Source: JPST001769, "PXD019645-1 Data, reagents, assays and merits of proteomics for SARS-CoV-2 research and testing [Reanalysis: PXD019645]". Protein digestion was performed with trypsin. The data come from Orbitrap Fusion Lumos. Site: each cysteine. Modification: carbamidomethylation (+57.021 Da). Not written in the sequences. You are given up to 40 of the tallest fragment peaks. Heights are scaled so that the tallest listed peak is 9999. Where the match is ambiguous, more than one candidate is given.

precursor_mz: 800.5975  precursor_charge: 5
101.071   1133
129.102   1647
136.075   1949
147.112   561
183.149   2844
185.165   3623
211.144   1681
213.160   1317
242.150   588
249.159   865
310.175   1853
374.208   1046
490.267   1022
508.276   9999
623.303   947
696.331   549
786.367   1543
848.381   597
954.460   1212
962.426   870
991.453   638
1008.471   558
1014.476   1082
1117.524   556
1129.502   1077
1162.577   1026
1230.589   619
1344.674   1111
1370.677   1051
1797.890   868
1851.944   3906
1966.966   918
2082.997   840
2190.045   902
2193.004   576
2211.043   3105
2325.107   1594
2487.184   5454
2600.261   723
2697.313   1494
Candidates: {"VLQNGGDKLETM(ox)PLYLEDDIRPDIKDDIYDPTYK": 0.90}
Monoisotopic mass: 3997.9507 Da
Error: +0.1 ppm
Bonds covered: 16 of 33
Neutral mass: 3997.951 Da
What each peak is: [(101.07, "imm(Q)"), (129.10, "y1-18"), (136.08, "imm(Y)"), (147.11, "y1"), (183.15, "internal PL-28"), (185.17, "a2"), (211.14, "internal PL"), (213.16, "b2"), (242.15, "internal LQ"), (310.18, "y2"), (374.21, "internal PLY"), (490.27, "y4-18"), (508.28, "y4"), (623.30, "y5"), (786.37, "y6"), (1008.47, "b18-17(2+)"), (1014.48, "y8"), (1129.50, "y9"), (1162.58, "y19(2+)"), (1230.59, "b32(3+)"), (1370.68, "y11"), (1851.94, "y15"), (1966.97, "y16"), (2211.04, "y18"), (2487.18, "y20"), (2600.26, "y21"), (2697.31, "y22")]